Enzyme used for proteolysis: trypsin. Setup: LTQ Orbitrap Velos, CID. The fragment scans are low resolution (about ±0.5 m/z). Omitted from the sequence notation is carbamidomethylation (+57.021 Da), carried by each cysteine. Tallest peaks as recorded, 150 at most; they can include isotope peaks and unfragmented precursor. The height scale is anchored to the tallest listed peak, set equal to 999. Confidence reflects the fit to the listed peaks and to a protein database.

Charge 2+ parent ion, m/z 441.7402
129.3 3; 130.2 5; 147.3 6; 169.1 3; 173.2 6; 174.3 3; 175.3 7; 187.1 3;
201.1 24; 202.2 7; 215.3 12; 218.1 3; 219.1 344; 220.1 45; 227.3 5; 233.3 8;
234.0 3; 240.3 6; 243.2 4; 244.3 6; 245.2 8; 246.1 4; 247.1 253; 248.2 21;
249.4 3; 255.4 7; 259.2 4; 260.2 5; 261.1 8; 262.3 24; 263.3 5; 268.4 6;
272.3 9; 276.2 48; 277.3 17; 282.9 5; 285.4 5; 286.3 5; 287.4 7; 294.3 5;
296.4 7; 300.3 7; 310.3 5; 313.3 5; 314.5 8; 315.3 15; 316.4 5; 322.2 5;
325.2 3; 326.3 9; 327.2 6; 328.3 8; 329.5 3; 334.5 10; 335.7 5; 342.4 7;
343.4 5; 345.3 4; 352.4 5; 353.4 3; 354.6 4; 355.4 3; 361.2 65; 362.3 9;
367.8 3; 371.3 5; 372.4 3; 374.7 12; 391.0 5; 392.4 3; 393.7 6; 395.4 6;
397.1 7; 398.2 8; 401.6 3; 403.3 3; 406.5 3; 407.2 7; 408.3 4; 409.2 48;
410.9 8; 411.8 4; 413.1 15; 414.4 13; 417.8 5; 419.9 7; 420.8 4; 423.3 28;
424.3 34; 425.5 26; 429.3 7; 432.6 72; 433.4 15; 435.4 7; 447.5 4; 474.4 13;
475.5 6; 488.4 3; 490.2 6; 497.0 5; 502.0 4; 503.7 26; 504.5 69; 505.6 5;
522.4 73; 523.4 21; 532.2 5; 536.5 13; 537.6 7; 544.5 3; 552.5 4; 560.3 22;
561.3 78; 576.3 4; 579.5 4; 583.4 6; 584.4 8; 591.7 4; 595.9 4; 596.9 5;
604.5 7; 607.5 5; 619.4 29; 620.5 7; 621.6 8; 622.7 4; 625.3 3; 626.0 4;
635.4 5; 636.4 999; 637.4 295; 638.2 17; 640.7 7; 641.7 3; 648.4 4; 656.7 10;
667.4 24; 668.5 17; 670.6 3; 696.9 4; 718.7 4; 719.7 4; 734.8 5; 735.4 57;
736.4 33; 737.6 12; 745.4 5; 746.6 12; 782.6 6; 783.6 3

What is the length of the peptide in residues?
A total of 7 residues.

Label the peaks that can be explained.
219.1 -> a2, 247.1 -> b2, 262.3 -> y2, 361.2 -> b3, 362.3 -> b3 M+1, 409.2 -> y3, 522.4 -> y4, 523.4 -> y4 M+1, 619.4 -> y5-NH3, 620.5 -> y5-NH3 M+1, 636.4 -> y5, 637.4 -> y5 M+1, 735.4 -> y6, 736.4 -> b6, 737.6 -> b6 M+1

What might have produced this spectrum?
FVNLFDK (firm)

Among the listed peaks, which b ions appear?
b2, b3 and b6.

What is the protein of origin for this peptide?
Outer membrane protein P1 (MXAN_7040, Q1CWS0), residues 365 to 371.

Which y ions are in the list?
y2, y3, y4, y5 and y6.

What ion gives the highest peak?
Peak at m/z 636.4, assigned y5: the last 5 residues (NLFDK), charge 1+.